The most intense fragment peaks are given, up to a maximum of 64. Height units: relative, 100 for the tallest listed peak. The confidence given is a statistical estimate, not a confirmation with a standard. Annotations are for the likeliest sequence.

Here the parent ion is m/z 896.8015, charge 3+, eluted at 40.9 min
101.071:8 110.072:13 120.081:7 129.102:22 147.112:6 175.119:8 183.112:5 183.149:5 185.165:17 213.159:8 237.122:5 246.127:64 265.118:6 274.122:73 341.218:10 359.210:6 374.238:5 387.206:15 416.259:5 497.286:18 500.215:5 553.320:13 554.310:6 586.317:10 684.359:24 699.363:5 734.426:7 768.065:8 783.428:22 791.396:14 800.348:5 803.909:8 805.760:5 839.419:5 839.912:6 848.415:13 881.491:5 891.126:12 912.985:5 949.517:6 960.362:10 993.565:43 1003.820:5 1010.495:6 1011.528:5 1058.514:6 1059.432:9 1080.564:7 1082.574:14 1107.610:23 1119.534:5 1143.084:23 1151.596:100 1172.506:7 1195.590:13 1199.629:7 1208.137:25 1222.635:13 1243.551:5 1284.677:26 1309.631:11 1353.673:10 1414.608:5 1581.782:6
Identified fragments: 175.119 = y1 +R, 416.259 = y3 +QL, 553.320 = y4 +H, 684.359 = y5 +M, 783.428 = y6 +V, 993.565 = y8 +PL, 497.286 = y8(2+), 1107.610 = y9 +N, 554.310 = y9(2+), 1222.635 = y10 +D, 1353.673 = y11 +M, 803.909 = y14(2+) +PGV, 1151.596 = y20(2+), 768.065 = y20(3+), 1208.137 = y21(2+) +I, 805.760 = y21(3+), 274.122 = b2 +C(cam)I, 387.206 = b3 +I, 1082.574 = b9, 1581.782 = b14, 791.396 = b14(2+), 848.415 = b15(2+) +N, 1143.084 = y20-17(2+), 1199.629 = y21-17(2+), 246.127 = a2, 359.210 = a3, 891.126 = precursor-17(3+), 185.165 = int(LV-28), 213.159 = int(LV), 500.215 = int(PGVMD), 101.071 = imm. Q, 110.072 = imm. H
Peptide: C(cam)IIPNERKAPGVMDNPLVMHQLR (99%)
Modified residues: carbamidomethylation on C1; Elemental formula: C115H194N36O32S3; Monoisotopic mass: 2687.3822 Da; Intensity explained: 72%; Source protein: Myosin-6 (MYH6, P13533); Observed mass: 2687.383 Da

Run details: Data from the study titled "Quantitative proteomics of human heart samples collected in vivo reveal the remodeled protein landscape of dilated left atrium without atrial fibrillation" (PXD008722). The sample is from Homo sapiens. The protease here was trypsin. How were the spectra acquired? On Q Exactive, using HCD.